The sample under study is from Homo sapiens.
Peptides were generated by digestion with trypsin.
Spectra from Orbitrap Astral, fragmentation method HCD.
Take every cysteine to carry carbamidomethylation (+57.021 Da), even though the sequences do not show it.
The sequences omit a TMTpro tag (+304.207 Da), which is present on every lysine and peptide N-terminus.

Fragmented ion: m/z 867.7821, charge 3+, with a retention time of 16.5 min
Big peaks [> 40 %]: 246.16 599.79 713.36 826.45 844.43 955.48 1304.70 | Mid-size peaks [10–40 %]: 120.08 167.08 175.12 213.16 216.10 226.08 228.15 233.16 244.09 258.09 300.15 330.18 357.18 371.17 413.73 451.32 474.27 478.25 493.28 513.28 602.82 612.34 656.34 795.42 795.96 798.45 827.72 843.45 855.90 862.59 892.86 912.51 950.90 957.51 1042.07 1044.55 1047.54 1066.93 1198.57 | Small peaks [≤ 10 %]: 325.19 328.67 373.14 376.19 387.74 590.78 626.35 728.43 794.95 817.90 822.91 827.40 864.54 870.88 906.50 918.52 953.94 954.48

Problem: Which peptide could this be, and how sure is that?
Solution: GMYGIENEVFLSLPCILN(+0.98)AR
Estimated confidence: 98%
Other possibilities: -

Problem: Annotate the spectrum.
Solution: [(120.08, "F immonium"), (175.12, "y1"), (216.10, "int EN-CO"), (226.08, "int EN-H2O"), (244.09, "int EN"), (246.16, "y2"), (258.09, "int PC"), (300.15, "int GIE"), (371.17, "int LPC"), (373.14, "int ENE"), (376.19, "int EVF"), (474.27, "y4"), (493.28, "b2"), (656.34, "b3"), (713.36, "b4"), (798.45, "a5"), (826.45, "b5"), (827.40, "y7-NH3"), (844.43, "y7"), (955.48, "b6"), (957.51, "y8"), (1044.55, "y9"), (1198.57, "b8"), (1304.70, "y11")]

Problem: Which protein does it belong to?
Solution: L-lactate dehydrogenase B chain (LDHB, P07195), residues 280 to 299.

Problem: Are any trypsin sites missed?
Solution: No site was missed.